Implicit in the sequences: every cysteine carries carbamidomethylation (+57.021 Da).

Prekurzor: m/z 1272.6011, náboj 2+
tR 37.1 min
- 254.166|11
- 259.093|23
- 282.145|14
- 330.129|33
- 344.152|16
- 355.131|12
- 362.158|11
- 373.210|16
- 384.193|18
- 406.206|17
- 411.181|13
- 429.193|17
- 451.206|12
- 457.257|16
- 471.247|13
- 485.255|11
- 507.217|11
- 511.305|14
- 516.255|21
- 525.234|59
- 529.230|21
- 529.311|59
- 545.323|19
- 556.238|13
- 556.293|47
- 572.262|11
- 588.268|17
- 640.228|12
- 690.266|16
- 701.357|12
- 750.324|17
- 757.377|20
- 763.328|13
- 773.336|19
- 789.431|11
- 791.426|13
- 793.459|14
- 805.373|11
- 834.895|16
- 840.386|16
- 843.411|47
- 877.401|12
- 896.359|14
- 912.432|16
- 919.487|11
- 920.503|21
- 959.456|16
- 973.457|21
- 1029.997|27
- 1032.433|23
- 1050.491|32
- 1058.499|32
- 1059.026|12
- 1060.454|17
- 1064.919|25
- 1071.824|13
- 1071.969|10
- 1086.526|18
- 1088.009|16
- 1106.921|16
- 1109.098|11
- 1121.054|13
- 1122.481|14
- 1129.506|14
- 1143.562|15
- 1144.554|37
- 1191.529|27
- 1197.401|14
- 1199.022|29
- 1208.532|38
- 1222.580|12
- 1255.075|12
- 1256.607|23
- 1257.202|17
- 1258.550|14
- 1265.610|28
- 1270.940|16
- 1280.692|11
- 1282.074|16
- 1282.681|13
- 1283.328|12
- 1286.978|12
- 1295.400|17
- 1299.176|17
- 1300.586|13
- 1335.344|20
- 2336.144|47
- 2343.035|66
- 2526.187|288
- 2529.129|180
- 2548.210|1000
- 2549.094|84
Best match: EEAVGGGYLTNEEFEQYVRPEK (0.90)
Monoisotopic mass: 2543.1816 Da | Matched intensity: 12% | Backbone bonds with an ion: 10 of 21 | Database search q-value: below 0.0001 | Protein: Fumarate hydratase class II (fumC, Q9A6I5) | Observed mass: 2543.188 Da | Residues whose order the peaks leave open: G6-Y8, T10-E15, Y17-V18, P20-K22
Assignments: 259.09 = b2, 330.13 = b3, 373.21 = y3, 411.18 = b4-H2O, 429.19 = b4, 511.31 = y4-H2O, 525.23 = b6-H2O, 529.31 = y4, 763.33 = b8, 791.43 = y6, 834.90 = y13++, 919.49 = y7, 959.46 = b10-H2O, 1030.00 = y17++, 1058.50 = y18++, 1143.56 = y20++

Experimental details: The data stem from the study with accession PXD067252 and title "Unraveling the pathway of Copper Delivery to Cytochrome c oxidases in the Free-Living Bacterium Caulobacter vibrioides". The sample originates from Caulobacter vibrioides NA1000. Sample conditions: strain: NA1000; material: whole cells. Enzymatic digestion was performed using trypsin. Acquired on timsTOF Pro.